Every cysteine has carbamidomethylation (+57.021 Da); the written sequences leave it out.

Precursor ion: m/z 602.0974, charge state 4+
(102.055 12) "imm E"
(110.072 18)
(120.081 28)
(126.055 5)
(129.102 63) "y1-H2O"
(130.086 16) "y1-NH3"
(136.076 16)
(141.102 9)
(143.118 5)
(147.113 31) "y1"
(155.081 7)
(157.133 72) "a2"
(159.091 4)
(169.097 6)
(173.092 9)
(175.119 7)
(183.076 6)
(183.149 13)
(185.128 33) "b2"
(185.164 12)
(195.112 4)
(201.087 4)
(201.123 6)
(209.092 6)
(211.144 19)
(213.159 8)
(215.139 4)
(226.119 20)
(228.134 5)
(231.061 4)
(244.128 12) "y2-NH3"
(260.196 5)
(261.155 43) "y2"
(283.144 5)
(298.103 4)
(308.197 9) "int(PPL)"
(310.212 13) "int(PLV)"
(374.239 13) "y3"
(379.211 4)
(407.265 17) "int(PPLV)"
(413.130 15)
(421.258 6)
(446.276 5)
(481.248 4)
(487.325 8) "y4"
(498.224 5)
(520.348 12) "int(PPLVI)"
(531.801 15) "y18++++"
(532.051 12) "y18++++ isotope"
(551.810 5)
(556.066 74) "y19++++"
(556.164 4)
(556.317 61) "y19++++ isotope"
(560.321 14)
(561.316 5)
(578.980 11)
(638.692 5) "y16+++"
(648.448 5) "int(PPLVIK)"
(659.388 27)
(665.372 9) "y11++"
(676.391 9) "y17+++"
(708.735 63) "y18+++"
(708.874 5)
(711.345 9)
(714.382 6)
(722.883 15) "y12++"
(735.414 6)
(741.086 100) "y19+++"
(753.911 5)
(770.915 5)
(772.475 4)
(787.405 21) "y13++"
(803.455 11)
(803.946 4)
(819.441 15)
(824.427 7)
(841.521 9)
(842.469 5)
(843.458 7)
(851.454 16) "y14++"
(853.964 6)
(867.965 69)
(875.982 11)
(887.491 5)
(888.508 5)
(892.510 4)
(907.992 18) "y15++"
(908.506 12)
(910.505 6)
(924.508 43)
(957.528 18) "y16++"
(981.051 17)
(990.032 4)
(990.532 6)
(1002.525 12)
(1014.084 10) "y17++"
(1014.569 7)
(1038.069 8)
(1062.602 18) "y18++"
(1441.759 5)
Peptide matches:
* LAPPLVIKEDEIRESVEIINK (99%)
PTMs: none
Formula: C108H185N27O34
Calculated mass: 2404.3577 Da
Explained intensity: 56%
From protein: Ornithine aminotransferase, mitochondrial (Oat, P29758)
Taxon: Mus musculus
Likely interfering peptide: EADDIVNWLK (2+), giving b2 201.087, y2 260.196, y3 446.276, y4 560.321, y5 659.388, y6 772.475, y8 1002.525

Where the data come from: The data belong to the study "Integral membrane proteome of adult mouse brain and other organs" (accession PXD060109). The sample under study is from Mus musculus. Sample details: genotype: wild type; material: lung; extract: integral membrane fraction (carbonate-extracted); time: adult. The protease here was trypsin.